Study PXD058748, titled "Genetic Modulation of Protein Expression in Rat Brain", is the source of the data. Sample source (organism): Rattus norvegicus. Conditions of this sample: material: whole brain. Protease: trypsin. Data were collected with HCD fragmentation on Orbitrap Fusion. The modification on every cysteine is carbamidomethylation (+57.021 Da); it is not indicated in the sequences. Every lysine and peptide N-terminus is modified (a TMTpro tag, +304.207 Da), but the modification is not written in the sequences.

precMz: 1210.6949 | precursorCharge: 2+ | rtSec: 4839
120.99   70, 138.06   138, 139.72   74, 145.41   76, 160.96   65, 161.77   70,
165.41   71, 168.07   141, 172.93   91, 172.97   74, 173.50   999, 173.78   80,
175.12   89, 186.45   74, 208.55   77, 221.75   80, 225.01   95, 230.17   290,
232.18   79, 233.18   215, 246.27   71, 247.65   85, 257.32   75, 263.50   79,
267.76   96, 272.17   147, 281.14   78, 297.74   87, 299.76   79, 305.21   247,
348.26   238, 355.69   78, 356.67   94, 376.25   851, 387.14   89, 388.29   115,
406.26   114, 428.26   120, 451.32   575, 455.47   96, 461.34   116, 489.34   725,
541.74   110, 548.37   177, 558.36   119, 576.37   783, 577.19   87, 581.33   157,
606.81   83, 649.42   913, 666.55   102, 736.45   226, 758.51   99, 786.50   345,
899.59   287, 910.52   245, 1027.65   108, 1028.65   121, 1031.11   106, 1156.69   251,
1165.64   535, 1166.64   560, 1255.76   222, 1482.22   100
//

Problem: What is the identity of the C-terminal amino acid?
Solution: Lysine, symbol K.

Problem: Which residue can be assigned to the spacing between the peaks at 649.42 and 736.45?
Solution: Here the gap is 87.03, a match for serine (S) with its residue mass of 87.03.

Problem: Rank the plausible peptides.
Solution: ALSPLLQEVPSASSSPTK
Probability: 0.99

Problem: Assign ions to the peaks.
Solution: 305.21 tag ion, 348.26 a1, 376.25 b1, 451.32 y1, 461.34 a2, 489.34 b2, 548.37 a3, 558.36 b3-18, 576.37 b3, 581.33 int(PLLQE), 649.42 y3, 736.45 y4, 758.51 a5, 786.50 b5, 899.59 b6, 910.52 y6, 1027.65 b7, 1028.65 b7 isotope, 1156.69 b8, 1165.64 y9, 1166.64 y9 isotope, 1255.76 b9